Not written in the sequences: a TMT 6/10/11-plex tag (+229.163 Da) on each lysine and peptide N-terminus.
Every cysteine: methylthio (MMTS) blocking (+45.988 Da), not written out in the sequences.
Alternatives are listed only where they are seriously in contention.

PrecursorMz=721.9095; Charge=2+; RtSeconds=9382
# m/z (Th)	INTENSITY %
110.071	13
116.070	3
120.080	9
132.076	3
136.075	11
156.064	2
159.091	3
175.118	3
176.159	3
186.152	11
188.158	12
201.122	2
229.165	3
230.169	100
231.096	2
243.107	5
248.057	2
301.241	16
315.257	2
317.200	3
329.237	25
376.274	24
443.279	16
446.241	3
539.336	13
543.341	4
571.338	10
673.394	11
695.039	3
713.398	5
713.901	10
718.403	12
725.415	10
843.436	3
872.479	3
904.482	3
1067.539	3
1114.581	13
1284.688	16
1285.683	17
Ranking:
1. VNQFWYK	0.99
Mods: only the fixed ones
Precursor error: -5.5 ppm
Share of listed intensity explained: 69%
Precursor neutral mass: 1441.804 Da
Ion assignments:
ion	m/z
imm F	120.080
imm Y	136.075
imm W	159.091
whole tag	230.169
internal NQ	243.107
a1+	301.241
b1+	329.237
y1+	376.274
b2+	443.279
y2+	539.336
a3+	543.341
b3+	571.338
p-NH3++	713.398
b4+	718.403
y3+	725.415
y4+	872.479
b5+	904.482
b6+	1067.539
y6+	1114.581

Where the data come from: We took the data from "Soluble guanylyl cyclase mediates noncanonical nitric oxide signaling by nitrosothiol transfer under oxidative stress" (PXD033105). Species in the dataset: Mus musculus and Rattus norvegicus. The peptides come from proteins digested with trypsin. Instrument used: Q Exactive HF.